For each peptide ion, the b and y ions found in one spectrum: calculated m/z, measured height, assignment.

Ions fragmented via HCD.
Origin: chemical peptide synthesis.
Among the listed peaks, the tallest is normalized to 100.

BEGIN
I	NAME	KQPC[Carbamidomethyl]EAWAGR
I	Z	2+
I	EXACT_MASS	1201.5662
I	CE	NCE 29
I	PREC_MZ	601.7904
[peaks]
175.119   2% (y1),
232.140   2% (y2),
257.161   8% (b2),
303.178   2% (y3),
473.714   17% (y8^2+),
489.257   3% (y4),
560.294   5% (y5),
689.337   3% (y6),
849.367   5% (y7),
946.420   100% (y8),
1074.479   5% (y9)
END

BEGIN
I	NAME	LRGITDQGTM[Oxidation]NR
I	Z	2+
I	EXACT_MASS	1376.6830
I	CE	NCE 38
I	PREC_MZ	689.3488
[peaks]
175.119   24% (y1),
270.192   18% (b2),
289.162   9% (y2),
327.214   3% (b3),
392.719   1% (b7^2+),
421.230   1% (b8^2+),
440.298   6% (b4),
541.346   5% (b5),
594.266   3% (y5),
632.807   1% (y11^2+),
656.373   100% (b6),
722.325   14% (y6),
784.431   9% (b7),
837.352   3% (y7),
841.453   8% (b8),
938.400   6% (y8),
942.500   8% (b9),
1089.536   1% (b10),
1108.505   4% (y10),
1203.579   1% (b11)
END

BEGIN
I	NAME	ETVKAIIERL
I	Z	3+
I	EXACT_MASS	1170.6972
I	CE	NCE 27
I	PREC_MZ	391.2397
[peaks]
132.102   1% (y1),
265.668   5% (y4^2+),
288.203   9% (y2),
417.246   90% (y3),
421.777   9% (y7^2+),
471.311   3% (y8^2+),
521.835   3% (y9^2+),
529.298   3% (b5),
530.330   100% (y4),
642.382   3% (b6),
643.414   9% (y5),
714.451   14% (y6),
842.546   2% (y7)
END

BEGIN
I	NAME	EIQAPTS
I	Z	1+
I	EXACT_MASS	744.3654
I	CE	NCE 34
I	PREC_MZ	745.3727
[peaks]
207.098   15% (y2),
243.134   8% (b2),
304.150   100% (y3),
371.193   49% (b3),
375.187   22% (y4),
442.230   12% (b4)
END

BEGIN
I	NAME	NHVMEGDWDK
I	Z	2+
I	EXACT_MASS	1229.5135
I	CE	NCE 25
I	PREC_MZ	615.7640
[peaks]
147.113   13% (y1),
252.109   100% (b2),
262.140   11% (y2),
351.178   52% (b3),
448.219   24% (y3),
482.218   8% (b4),
558.743   40% (y9^2+),
563.246   2% (y4),
611.261   8% (b5),
620.267   16% (y5),
749.310   15% (y6),
783.309   15% (b7),
880.351   75% (y7),
969.388   3% (b8),
979.419   83% (y8),
1084.415   11% (b9)
END

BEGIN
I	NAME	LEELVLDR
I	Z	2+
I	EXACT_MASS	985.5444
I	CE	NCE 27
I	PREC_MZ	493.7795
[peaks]
175.119   10% (y1),
243.134   71% (b2),
251.653   2% (y4^2+),
290.146   9% (y2),
372.177   26% (b3),
403.230   35% (y3),
485.261   8% (b4),
502.298   40% (y4),
584.329   1% (b5),
615.382   34% (y5),
744.425   100% (y6),
873.468   23% (y7)
END

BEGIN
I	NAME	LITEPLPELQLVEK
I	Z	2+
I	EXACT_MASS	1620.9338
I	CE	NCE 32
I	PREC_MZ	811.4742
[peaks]
147.113   5% (y1),
227.175   53% (b2),
276.155   9% (y2),
328.223   24% (b3),
375.224   7% (y3),
457.266   7% (b4),
478.277   31% (y8^2+),
488.308   7% (y4),
534.819   3% (y9^2+),
554.318   4% (b5),
583.345   11% (y10^2+),
616.366   8% (y5),
667.403   1% (b6),
729.451   11% (y6),
858.493   3% (y7),
955.546   100% (y8),
1068.630   8% (y9),
1165.683   92% (y10),
1294.725   7% (y11),
1395.773   19% (y12)
END

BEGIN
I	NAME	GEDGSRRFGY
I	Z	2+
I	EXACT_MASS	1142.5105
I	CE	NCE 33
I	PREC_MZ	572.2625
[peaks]
182.081   10% (y1),
187.071   13% (b2),
239.103   7% (y2),
302.098   4% (b3),
379.681   7% (b7^2+),
393.206   1% (y6^2+),
421.717   100% (y7^2+),
453.215   2% (b8^2+),
479.230   30% (y8^2+),
481.726   6% (b9^2+),
542.272   6% (y4),
543.752   1% (y9^2+),
602.253   2% (b6)
END